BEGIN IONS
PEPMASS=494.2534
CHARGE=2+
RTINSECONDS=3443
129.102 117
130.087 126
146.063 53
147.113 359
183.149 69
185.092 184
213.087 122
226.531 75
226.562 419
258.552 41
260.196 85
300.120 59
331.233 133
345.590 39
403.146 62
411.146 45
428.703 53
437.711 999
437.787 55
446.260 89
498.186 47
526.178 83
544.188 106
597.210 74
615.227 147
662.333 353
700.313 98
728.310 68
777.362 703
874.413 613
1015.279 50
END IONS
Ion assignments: 147.113: y1 | 260.196: y2 | 331.233: y3 | 446.260: y4 | 662.333: y6 | 777.362: y7 | 874.413: y8 | 437.711: y8^2 | 728.310: b7 | 129.102: y1-H2O | 130.087: y1-NH3 | 428.703: y8-H2O^2 | 183.149: a2 | 700.313: a7 | 185.092: internal-PD-CO | 213.087: internal-PD | 300.120: internal-PDS | 403.146: internal-SEDA | 544.188: internal-PDSED | 615.227: internal-PDSEDA
Match: IPDSEDALK
Reliability: 99%
Alternative assignments: none
Modified residues: none | Chemical formula: C42H70N10O17 | Calculated mass: 986.4920 Da | Mass error: +0.2 ppm | Share of listed intensity explained: 82% | Backbone bonds with an ion: 7 of 8 | Peptide ends: one end was not made by the enzyme

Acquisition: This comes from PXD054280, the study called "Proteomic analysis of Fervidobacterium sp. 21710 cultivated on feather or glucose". Recorded for this sample: organism: Fervidobacterium sp; strain: DSM 21710; genome: CP126500. Cleavage enzyme: trypsin. Acquisition was done on Orbitrap Exploris 480.